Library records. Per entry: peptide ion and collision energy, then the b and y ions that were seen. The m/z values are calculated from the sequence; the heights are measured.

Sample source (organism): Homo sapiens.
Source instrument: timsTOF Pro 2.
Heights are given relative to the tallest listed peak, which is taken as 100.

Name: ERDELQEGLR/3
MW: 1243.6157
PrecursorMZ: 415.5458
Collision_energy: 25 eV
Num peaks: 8
288.203 47 y2
345.224 39 y3
401.178 51 b3
474.267 96 y4
530.221 58 b4
602.326 90 y5
643.305 100 b5
771.363 29 b6

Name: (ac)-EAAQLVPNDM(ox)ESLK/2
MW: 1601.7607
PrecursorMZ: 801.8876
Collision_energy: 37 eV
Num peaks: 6
442.193 100 b4
476.271 23 y4
555.277 71 b5
654.346 46 b6
949.430 81 y8
1048.498 69 y9

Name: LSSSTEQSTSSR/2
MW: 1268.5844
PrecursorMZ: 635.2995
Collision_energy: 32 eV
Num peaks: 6
450.231 85 y4
537.263 65 y5
665.321 100 y6
794.364 56 y7
895.412 70 y8
1069.476 19 y10

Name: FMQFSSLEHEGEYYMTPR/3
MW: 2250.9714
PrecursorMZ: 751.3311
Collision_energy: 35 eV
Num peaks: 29
279.116 48 b2
334.165 41 y5^2+
373.219 26 y3
407.175 8 b3
415.697 38 y6^2+
480.218 8 y7^2+
504.260 100 y4
554.243 35 b4
554.250 33 b9^2+
618.771 29 b10^2+
641.275 47 b5
641.780 49 y10^2+
647.282 44 b11^2+
667.323 27 y5
706.301 17 y11^2+
728.307 29 b6
762.843 42 y12^2+
806.359 38 y13^2+
830.387 20 y6
849.875 65 y14^2+
923.409 38 y15^2+
940.387 35 b15^2+
959.429 8 y7
970.434 68 b8
987.439 47 y16^2+
1016.451 17 y8
1052.959 57 y17^2+
1145.493 17 y9
1282.552 31 y10

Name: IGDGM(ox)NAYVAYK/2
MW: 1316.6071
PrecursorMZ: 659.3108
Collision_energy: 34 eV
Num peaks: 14
286.140 12 b3
310.176 62 y2
381.213 83 y3
480.282 100 y4
490.197 37 b5
604.240 77 b6
643.345 51 y5
675.277 30 b7
714.382 31 y6
828.425 47 y7
838.340 14 b8
975.460 14 y8
1032.482 46 y9
1204.530 28 y11

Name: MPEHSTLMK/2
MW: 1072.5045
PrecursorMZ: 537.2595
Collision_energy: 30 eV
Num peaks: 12
278.153 40 y2
358.143 44 b3
391.237 21 y3
492.285 24 y4
495.202 45 b4
579.317 100 y5
683.282 10 b6
716.376 32 y6
796.366 11 b7
845.419 35 y7
927.406 11 b8
942.471 11 y8

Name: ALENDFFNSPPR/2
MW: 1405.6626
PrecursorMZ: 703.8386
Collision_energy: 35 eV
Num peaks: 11
272.172 100 y2
369.224 87 y3
456.257 55 y4
543.241 37 b5
570.299 15 y5
717.368 90 y6
837.378 34 b7
864.436 54 y7
979.463 19 y8
1093.506 40 y9
1222.549 54 y10

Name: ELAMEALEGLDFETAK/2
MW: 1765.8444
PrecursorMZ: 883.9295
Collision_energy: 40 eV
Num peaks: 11
243.134 65 b2
314.171 40 b3
445.212 100 b4
448.240 27 y4
574.254 12 b5
595.309 60 y5
645.291 44 b6
710.336 60 y6
880.441 47 y8
1009.484 24 y9
1193.605 30 y11

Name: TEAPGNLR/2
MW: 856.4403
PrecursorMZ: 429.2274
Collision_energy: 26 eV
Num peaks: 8
231.098 60 b2
288.203 92 y2
399.187 98 b4
456.209 87 b5
459.267 45 y4
556.320 94 y5
570.252 19 b6
627.357 100 y6

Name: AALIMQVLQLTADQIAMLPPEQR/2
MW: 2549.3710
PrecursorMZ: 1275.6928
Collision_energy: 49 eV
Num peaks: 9
529.273 11 y4
626.326 100 y5
628.349 27 b6
727.417 21 b7
739.410 47 y6
941.487 28 y8
968.560 12 b9
1081.644 23 b10
1253.729 31 b12

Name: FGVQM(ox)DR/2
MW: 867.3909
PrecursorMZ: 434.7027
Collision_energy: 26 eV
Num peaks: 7
290.146 12 y2
304.166 13 b3
432.224 25 b4
437.181 42 y3
565.240 100 y4
664.308 44 y5
721.330 49 y6